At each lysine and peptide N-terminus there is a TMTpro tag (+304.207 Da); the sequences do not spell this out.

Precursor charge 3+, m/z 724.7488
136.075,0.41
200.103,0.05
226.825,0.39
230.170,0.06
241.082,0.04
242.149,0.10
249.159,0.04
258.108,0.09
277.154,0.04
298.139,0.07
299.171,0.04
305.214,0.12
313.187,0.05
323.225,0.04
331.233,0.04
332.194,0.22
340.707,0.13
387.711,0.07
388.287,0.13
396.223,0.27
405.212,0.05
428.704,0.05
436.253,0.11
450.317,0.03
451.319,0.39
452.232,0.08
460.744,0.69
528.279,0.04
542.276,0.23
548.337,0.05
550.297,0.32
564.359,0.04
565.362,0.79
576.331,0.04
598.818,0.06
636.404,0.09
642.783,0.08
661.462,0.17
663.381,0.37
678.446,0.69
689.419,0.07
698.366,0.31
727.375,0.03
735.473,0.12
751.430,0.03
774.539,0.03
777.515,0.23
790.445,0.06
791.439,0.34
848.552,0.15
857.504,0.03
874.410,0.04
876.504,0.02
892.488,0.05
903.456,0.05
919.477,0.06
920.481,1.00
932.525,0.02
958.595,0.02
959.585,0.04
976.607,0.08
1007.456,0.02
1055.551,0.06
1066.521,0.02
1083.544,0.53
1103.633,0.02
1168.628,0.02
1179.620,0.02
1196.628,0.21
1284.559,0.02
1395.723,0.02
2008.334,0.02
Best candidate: MNLQEYLQAVINK
Probability correct: 99%
Mods: only the fixed ones
Calculated mass: 2171.2270 Da
Mass error: -1.1 ppm
Observed mass: 2171.225 Da
Specificity: one end was not made by the enzyme
Order not fixed by the main ion series: none
Assignments: 136.08 [immonium Y]; 200.10 [QA internal]; 242.15 [LQ internal]; 249.16 [YL-CO internal]; 258.11 [QE internal]; 277.15 [YL internal]; 299.17 [QAV internal]; 305.21 [tag ion]; 313.19 [LQA internal]; 405.21 [YLQ internal]; 436.25 [b1]; 451.32 [y1]; 548.34 [y2-NH3]; 550.30 [b2]; 565.36 [y2]; 663.38 [b3]; 678.45 [y3]; 777.52 [y4]; 791.44 [b4]; 848.55 [y5]; 892.49 [a5]; 903.46 [b5-NH3]; 920.48 [b5]; 959.59 [y6-NH3]; 976.61 [y6]; 1055.55 [a6]; 1066.52 [b6-NH3]; 1083.54 [b6]; 1168.63 [a7]; 1196.63 [b7]; 1395.72 [b9]

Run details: Proteins were cut into peptides with trypsin. The instrument was Orbitrap Fusion Lumos.